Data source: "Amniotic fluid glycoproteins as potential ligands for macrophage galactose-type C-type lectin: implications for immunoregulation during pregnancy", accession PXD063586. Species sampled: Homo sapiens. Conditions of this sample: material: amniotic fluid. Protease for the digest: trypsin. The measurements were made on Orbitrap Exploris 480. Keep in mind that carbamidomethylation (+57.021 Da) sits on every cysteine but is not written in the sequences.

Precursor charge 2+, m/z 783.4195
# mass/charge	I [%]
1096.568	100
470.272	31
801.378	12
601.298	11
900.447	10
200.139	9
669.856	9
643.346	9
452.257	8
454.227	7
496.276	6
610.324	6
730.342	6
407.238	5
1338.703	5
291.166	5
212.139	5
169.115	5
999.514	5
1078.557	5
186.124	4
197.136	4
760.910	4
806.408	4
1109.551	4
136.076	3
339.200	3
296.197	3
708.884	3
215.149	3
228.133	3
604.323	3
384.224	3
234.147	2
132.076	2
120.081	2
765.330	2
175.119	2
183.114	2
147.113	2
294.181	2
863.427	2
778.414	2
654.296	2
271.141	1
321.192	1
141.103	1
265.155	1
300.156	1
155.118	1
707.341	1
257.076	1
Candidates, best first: {"NLNKPVVAEFYGSK": "55%", "NNLKPVVAEFYGSK": "15%"}
The peaks leave doubt about the order of one residue pair.
Peaks accounted for (first sequence): 147.113 y1, 234.147 y2, 291.166 y3, 454.227 y4, 601.298 y5, 730.342 y6, 801.378 y7, 900.447 y8, 999.514 y9, 1096.568 y10, 1338.703 y12, 669.856 y12(2+), 228.133 b2, 470.272 b4, 1078.557 y10-H2O, 604.323 y11-NH3(2+), 452.257 b4-H2O, 200.139 a2, 296.197 int(PVV), 300.156 int(VAE), 496.276 int(PVVAE), 643.346 int(PVVAEF), 120.081 imm F, 136.076 imm Y